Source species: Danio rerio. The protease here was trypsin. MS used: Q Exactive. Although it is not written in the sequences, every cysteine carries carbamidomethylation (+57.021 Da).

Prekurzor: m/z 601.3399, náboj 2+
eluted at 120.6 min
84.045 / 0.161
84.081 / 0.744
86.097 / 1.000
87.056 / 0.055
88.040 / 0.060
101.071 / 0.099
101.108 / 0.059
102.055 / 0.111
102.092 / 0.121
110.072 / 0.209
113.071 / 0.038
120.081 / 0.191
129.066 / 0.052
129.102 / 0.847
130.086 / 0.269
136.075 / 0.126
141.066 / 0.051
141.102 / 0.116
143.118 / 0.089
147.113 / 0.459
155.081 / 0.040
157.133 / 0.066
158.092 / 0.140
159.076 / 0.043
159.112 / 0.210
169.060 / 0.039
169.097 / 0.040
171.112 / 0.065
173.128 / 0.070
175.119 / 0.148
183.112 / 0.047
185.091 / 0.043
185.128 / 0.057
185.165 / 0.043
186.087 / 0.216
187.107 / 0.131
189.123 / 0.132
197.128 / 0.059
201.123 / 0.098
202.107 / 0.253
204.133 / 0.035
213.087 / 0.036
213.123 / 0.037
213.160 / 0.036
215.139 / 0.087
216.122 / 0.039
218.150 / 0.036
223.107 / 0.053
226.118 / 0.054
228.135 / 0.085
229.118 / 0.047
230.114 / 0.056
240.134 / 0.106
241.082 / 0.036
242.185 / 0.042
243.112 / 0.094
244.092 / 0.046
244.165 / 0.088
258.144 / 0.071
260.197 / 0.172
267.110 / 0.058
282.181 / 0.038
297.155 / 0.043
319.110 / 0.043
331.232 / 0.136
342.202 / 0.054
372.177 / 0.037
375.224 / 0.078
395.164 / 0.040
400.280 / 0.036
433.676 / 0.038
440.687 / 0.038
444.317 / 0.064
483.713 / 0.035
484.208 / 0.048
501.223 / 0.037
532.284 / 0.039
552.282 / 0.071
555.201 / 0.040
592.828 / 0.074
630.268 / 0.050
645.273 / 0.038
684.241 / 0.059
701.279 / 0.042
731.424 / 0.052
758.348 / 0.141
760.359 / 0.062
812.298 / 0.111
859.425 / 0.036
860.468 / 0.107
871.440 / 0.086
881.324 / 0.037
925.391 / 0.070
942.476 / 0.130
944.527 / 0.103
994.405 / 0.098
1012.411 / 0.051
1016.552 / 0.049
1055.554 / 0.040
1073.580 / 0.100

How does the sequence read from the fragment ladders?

A precursor at m/z 601.3399 with charge 2+ means a neutral mass of 1200.665 Da.

Reading the y ions from the C-terminus, with water plus a proton (19.018) as the start:
y1 147.113: +128.095 = K
y2 260.197: +113.084 = L/I
y3 331.232: +71.035 = A
y4 444.317: +113.085 = L/I
y 944.527: +500.210 = unidentified residues
y 1073.580: +129.053 = E
Delta mass, final y ion to intact peptide (MH+): 128.09 = K

b ladder (N-terminus first), start = proton (1.007):
b2 258.144: +257.137 = possibly E + K, or R + T (order not shown)
b 645.273: +387.129 = unidentified residues
b 758.348: +113.075 = L/I
b 871.440: +113.092 = L/I
b 942.476: +71.036 = A
b 1055.554: +113.078 = L/I
What is left from the last b ion to MH+ less water: 128.11 = K

What the steps support is KE[387.129]LLALK; they leave the rest open. L = Leu or Ile.

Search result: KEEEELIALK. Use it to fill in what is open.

387.129 = EEE (calculated 387.128)
The peptide's calculated mass is 1200.660 Da.

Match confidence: confident, 99%
Peak annotations: 147.11 [y1] | 260.20 [y2] | 331.23 [y3] | 444.32 [y4] | 944.53 [y8] | 1073.58 [y9] | 258.14 [b2] | 645.27 [b5] | 758.35 [b6] | 871.44 [b7] | 942.48 [b8] | 1055.55 [b9] | 129.10 [y1-H2O] | 130.09 [y1-NH3] | 242.19 [y2-H2O] | 240.13 [b2-H2O] | 101.11 [a1] | 592.83 [precursor-NH3++] | 372.18 [EEL internal] | 84.05 [imm(E-H2O)] | 84.08 [imm(K-NH3)] | 86.10 [imm(L/I)] | 102.06 [imm(E)]